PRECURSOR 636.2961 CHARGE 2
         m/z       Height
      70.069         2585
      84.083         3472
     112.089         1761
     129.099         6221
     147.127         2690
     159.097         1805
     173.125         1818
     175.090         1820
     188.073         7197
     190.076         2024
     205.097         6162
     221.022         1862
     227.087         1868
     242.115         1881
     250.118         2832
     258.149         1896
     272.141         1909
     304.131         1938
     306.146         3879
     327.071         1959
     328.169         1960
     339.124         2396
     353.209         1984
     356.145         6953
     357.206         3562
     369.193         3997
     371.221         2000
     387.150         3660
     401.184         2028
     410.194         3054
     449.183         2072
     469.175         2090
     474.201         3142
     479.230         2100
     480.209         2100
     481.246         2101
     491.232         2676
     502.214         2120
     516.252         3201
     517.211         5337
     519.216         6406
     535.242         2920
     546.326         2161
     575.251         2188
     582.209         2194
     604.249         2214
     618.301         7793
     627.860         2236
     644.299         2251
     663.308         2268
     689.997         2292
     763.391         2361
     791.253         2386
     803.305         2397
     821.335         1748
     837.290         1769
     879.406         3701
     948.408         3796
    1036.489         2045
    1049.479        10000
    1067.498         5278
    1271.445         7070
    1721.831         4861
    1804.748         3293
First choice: KEIYEESSTW
Match probability: 99%
Modified residues: none | Mass error: +4.6 ppm | Matched intensity: 16% | Backbone bonds with an ion: 5 of 9 | From protein: Molybdopterin synthase catalytic subunit (MOCS2, O96007) | Position in protein: 167-176 | Observed mass: 1270.578 Da
Assignments:
205.097 y1
306.146 y2
480.209 y4
258.149 b2
879.406 b7
1067.498 b9
1049.479 b9-H2O

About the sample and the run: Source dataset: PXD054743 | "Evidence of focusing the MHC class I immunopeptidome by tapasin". Sample origin: Homo sapiens. The sample: strain: LCL 721.220; material: B-lymphoblast cell line; genotype: HLA-B*44:05 with tapasin; extract: MHC class I immunoaffinity purified peptides, acid eluted; fraction: 4. Measurement was carried out with no protease digestion. Data were collected on TripleTOF 5600.